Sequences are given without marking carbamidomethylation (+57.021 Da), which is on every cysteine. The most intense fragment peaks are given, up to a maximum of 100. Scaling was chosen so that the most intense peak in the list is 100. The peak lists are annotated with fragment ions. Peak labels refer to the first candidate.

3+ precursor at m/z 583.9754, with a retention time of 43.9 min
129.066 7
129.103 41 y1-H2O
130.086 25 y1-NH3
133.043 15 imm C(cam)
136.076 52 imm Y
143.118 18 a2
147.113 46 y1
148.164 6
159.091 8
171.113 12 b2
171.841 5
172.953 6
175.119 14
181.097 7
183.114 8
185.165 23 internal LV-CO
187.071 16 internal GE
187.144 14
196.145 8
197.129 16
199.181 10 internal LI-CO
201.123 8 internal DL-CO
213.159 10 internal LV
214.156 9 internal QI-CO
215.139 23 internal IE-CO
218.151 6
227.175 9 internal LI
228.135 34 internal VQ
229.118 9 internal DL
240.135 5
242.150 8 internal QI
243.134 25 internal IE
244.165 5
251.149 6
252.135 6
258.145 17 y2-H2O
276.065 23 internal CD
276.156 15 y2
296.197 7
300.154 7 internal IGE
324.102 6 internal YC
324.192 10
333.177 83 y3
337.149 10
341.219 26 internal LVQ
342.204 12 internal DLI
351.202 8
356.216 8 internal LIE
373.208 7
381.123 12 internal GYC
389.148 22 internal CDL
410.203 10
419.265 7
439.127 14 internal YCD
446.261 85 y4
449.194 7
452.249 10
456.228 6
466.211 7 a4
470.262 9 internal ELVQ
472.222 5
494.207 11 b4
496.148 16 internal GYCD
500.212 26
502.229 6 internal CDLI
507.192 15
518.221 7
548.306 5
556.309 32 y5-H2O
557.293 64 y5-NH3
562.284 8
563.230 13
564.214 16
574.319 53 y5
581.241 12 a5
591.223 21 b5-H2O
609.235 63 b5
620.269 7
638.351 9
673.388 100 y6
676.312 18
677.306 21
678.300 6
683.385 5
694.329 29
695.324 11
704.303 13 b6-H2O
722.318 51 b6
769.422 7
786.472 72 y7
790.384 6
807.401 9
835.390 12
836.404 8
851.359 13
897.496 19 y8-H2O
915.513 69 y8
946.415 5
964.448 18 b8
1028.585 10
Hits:
- LGYCDLIELVQIGEK [secure]
Calculated monoisotopic mass: 1748.9019 Da; Share of listed intensity explained: 74%; Backbone bonds with an ion: 12 of 14; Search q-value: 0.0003; Measured neutral mass: 1748.904 Da

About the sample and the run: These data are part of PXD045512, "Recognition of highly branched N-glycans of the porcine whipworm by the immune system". organism=Trichuris suis. The protein sample was treated with trypsin for digestion. Which instrument? Q Exactive.